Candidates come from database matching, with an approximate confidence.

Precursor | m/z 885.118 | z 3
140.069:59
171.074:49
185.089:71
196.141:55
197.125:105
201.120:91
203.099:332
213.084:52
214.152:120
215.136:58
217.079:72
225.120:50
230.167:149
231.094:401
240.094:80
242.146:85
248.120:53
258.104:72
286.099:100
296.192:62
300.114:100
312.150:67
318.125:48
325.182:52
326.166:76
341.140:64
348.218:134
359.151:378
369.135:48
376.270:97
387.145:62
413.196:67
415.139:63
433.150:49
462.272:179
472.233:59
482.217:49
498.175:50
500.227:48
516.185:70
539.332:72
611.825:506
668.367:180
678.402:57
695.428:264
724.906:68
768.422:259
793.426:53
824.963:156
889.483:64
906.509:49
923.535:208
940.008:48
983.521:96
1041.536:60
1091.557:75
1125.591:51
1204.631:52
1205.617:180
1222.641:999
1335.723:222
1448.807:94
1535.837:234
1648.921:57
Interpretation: TEQLTDSTEISLLPSDIDRYK[+229.1629], near certain, 99%
Calculated monoisotopic mass: 2652.3697 Da
Bonds covered: 16 of 20
Protein match: Glycerol-3-phosphate dehydrogenase, mitochondrial (Gpd2, Q64521)
Protein positions: 609-629
Species: Mus musculus
Order taken from the database: T1-E2, T5-D6, S15-D16, I17-D18
Ions assigned: y8 (1222.64), y8^2+ (611.83), b2 (231.09), b3 (359.15), a2 (203.10), y3 (695.43), y11^2+ (768.42), y11 (1535.84), y9 (1335.72), y5 (923.54), y8-NH3 (1205.62), y9^2+ (668.37), y5^2+ (462.27), y12^2+ (824.96), intact tag (230.17), y3^2+ (348.22), int(QL-CO) (214.15), int(LT-H2O) (197.13), int(PSD) (300.11), y1 (376.27), y15^2+ (983.52), y10 (1448.81), int(IS) (201.12), int(QL) (242.15), int(EQ-H2O) (240.09), y17^2+ (1091.56), y2 (539.33), int(EQ) (258.10), int(TD) (217.08), int(PS) (185.09), y10^2+ (724.91), int(LPSD) (413.20), b3-H2O (341.14), y13^2+ (889.48), b4 (472.23), int(LT) (215.14), y12 (1648.92), y3-NH3 (678.40), y4-NH3 (793.43), y8-H2O (1204.63), b2-H2O (213.08), y7 (1125.59), y5-NH3 (906.51), int(DSTE) (433.15), int(STE) (318.13), y14^2+ (940.01)

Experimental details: Sample source (organism): Mus musculus. The sample: run type: fraction series; material: striatum; mixed conditions: vehicle + L-dopa and sitagliptin + L-dopa; fraction: fraction 09. Enzyme: trypsin. The peptide ions were fragmented by HCD; the mass spectrometer was Orbitrap Exploris 240.